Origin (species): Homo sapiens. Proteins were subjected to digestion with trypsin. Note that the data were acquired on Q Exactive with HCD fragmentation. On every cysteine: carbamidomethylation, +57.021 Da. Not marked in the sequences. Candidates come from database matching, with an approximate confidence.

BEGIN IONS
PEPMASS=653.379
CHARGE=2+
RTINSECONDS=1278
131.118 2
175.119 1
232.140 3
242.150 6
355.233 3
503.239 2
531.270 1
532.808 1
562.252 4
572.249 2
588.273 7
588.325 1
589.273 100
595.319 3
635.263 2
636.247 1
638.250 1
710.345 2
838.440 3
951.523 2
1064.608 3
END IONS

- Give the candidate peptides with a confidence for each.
  LQLIKDYREK (near certain)

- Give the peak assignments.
  242.150: b2+, 355.233: b3+, 532.808: y8++, 588.325: y9-NH3++, 595.319: y4+, 710.345: y5+, 838.440: y6+, 951.523: y7+, 1064.608: y8+

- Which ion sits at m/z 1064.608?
  The peak at m/z 1064.608 belongs to y8+, i.e. the last 8 residues (LIKDYREK), charge 1+.

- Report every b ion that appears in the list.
  b2 and b3.

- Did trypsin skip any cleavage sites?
  The peptide has 2, after K5 and R8.

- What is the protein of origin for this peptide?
  14-3-3 protein theta (YWHAQ, P27348), residues 76 to 85.